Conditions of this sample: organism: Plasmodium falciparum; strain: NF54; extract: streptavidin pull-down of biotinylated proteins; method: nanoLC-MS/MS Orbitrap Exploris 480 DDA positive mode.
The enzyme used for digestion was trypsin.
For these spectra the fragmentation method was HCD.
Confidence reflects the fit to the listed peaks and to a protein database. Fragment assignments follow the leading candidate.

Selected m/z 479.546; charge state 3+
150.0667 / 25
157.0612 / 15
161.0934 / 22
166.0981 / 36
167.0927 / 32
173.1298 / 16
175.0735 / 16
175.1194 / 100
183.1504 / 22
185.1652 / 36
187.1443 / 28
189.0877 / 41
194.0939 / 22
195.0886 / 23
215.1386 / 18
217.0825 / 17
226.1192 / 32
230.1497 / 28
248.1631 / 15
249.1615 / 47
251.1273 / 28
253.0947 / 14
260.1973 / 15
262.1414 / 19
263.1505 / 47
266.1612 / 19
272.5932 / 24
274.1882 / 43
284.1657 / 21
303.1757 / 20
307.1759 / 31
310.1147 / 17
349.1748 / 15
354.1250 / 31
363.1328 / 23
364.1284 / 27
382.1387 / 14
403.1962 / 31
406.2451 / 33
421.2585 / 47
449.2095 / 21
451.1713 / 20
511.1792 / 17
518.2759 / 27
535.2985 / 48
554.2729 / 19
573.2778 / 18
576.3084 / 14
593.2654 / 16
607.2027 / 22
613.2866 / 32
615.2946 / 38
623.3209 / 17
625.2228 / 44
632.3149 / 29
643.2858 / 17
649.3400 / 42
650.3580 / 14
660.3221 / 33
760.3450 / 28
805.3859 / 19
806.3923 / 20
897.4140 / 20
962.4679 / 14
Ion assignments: 175.1194 y1 +R, 274.1882 y2 +V, 421.2585 y3 +F, 535.2985 y4 +N, 649.3400 y5 +N, 382.1387 b3 +EDH, 511.1792 b4 +E, 625.2228 b5 +N, 518.2759 y4-17, 632.3149 y5-17, 364.1284 b3-18, 217.0825 a2
Potential peptides:
1. EDHENYNNFVR (very strong)
Mods: none; Formula: C61H85N19O22; Calculated monoisotopic mass: 1435.6117 Da; Share of listed intensity explained: 27%; Bond coverage: 8 of 10; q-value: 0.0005; Stretches of unproven order: E1-H3